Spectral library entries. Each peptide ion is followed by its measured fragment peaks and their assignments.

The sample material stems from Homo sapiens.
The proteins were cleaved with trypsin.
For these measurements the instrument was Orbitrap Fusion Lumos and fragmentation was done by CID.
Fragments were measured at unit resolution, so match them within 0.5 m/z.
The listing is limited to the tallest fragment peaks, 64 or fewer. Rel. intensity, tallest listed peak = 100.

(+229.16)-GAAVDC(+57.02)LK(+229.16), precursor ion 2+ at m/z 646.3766
Mz 230.26 ab 36
Mz 287.17 ab 16 assignment b1
Mz 330.30 ab 17 assignment a2
Mz 358.23 ab 29 assignment b2
Mz 376.30 ab 78 assignment y1
Mz 401.31 ab 10 assignment a3
Mz 416.32 ab 16
Mz 429.32 ab 49 assignment b3
Mz 489.38 ab 21 assignment y2
Mz 505.46 ab 13
Mz 515.32 ab 13
Mz 522.16 ab 11
Mz 528.38 ab 56 assignment b4
Mz 545.56 ab 30
Mz 560.40 ab 18
Mz 561.38 ab 10
Mz 567.58 ab 14
Mz 569.33 ab 11
Mz 571.42 ab 27
Mz 604.94 ab 9
Mz 609.45 ab 15
Mz 610.55 ab 13
Mz 613.54 ab 24
Mz 614.37 ab 68
Mz 615.20 ab 13
Mz 616.32 ab 17
Mz 617.45 ab 10
Mz 619.46 ab 9
Mz 620.49 ab 9
Mz 621.92 ab 59
Mz 623.39 ab 12
Mz 624.36 ab 15
Mz 625.19 ab 20
Mz 626.45 ab 11
Mz 628.49 ab 36
Mz 629.72 ab 21
Mz 632.39 ab 44 assignment y3-NH3
Mz 633.43 ab 29
Mz 634.57 ab 16
Mz 636.52 ab 15
Mz 637.45 ab 100 assignment prec-H2O^2
Mz 659.53 ab 31
Mz 660.51 ab 32
Mz 672.71 ab 10
Mz 674.90 ab 23
Mz 721.86 ab 14
Mz 764.49 ab 53 assignment y4
Mz 775.57 ab 12
Mz 787.57 ab 15
Mz 803.46 ab 17 assignment b6
Mz 839.36 ab 15
Mz 863.58 ab 30 assignment y5
Mz 876.61 ab 14
Mz 888.69 ab 10
Mz 916.57 ab 27 assignment b7
Mz 934.62 ab 35 assignment y6
Mz 1005.66 ab 11 assignment y7
Mz 1062.69 ab 40
Mz 1117.62 ab 10
Mz 1133.71 ab 64
Mz 1134.69 ab 71
Mz 1135.70 ab 30
Mz 1136.78 ab 48
Mz 1137.77 ab 45
Conf.: high